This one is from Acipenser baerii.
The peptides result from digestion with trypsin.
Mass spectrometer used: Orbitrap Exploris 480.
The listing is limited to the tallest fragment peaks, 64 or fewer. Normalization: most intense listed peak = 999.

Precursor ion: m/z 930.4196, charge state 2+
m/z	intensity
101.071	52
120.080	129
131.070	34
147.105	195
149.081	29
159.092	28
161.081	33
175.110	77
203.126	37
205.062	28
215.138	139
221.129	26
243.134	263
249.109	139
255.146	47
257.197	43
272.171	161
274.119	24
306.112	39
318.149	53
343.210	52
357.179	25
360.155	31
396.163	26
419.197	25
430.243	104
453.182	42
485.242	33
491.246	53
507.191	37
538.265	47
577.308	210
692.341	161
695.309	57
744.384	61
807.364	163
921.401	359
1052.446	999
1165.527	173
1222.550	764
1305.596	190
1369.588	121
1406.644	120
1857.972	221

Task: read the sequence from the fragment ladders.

Precursor at m/z 930.4196 and 2+, hence neutral mass 1858.825 Da.

y ions: C-terminus first, starting mass water plus a proton (19.018):
y2 272.171: +253.153 = maybe P + R; order not shown
y3 343.210: +71.039 = A
y4 430.243: +87.033 = S
y5 577.308: +147.065 = F
y6 692.341: +115.033 = D
y7 807.364: +115.023 = D
y8 921.401: +114.037 = N
y9 1052.446: +131.045 = M
y10 1165.527: +113.081 = L/I
y11 1222.550: +57.023 = G
y12 1369.588: +147.038 = M(+15.99)
Taking the last y ion from MH+ leaves 490.24 = a gap that this step does not resolve

Stepping through the b ions from the N-terminus, beginning from a proton (1.007):
b2 243.134: +242.127 = maybe E + L/I, or K + N; order not shown
b4 491.246: +248.112 = maybe F + T; order not shown
b6 695.309: +204.063 = maybe G + M(+15.99); order not shown

These singly charged ions give only part of the sequence: (242.127 Da)(248.112 Da)M[+15.9949]GLMNDDFSA(253.153 Da). Each L may be isoleucine.

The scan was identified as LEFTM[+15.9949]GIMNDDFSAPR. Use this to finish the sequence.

Gap 242.127 -> LE (242.127)
Gap 248.112 -> FT (248.116)
Gap 253.153 -> PR (253.154)
Peptide mass: 1858.823 Da (calculated).

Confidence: 99%
Fragment matches: 120.080 imm(F), 205.062 int(M[+15.9949]G), 215.138 a2, 243.134 b2, 255.146 y2-NH3, 272.171 y2, 306.112 int(TM[+15.9949]G), 318.149 int(M[+15.9949]GI), 343.210 y3, 419.197 int(TM[+15.9949]GI), 430.243 y4, 453.182 int(FTM[+15.9949]G), 491.246 b4, 577.308 y5, 692.341 y6, 695.309 b6, 807.364 y7, 921.401 y8, 1052.446 y9, 1165.527 y10, 1222.550 y11, 1305.596 y12-CH4SO, 1369.588 y12, 1406.644 y13-CH4SO